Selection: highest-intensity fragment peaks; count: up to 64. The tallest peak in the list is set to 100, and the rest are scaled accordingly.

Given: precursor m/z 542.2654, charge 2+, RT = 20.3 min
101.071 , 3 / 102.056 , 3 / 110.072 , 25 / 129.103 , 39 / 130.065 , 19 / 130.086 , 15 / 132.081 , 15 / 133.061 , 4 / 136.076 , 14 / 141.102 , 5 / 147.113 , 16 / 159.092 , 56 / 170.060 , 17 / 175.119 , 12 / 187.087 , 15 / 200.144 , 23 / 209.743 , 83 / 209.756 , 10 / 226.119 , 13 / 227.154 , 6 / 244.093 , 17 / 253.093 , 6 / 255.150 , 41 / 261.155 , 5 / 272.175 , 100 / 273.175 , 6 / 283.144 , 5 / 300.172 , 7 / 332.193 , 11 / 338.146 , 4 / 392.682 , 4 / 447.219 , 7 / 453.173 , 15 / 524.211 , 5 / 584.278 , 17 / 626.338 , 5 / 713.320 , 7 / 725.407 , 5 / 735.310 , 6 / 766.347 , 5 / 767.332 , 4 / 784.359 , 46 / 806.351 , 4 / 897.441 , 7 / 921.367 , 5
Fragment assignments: 102.056 -> E immonium | 110.072 -> H immonium | 129.103 -> y1-H2O | 130.086 -> y1-NH3 | 147.113 -> y1 | 159.092 -> W immonium | 253.093 -> internal HD | 261.155 -> y2 | 272.175 -> a2 | 300.172 -> b2 | 332.193 -> y3 | 338.146 -> internal AEH | 392.682 -> y7++ | 447.219 -> y4 | 453.173 -> internal AEHD | 584.278 -> y5 | 713.320 -> y6 | 766.347 -> y7-H2O | 767.332 -> y7-NH3 | 784.359 -> y7 | 897.441 -> y8
Possible identities:
* WIAEHDANK	99%
Formula: C48H70N14O15
Calculated monoisotopic mass: 1082.5145 Da
Precursor error: +1.6 ppm
Bonds covered: 8 of 8
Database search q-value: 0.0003
Residues the ladder does not order: none

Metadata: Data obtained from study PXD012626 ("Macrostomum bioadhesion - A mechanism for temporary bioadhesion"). This one is from Macrostomum lignano. Sample conditions: strain: DV1; material: tail tissue; extract: deglycosylated. The proteins had been digested by trypsin. The peptide ions were fragmented by HCD; the mass spectrometer was Q Exactive.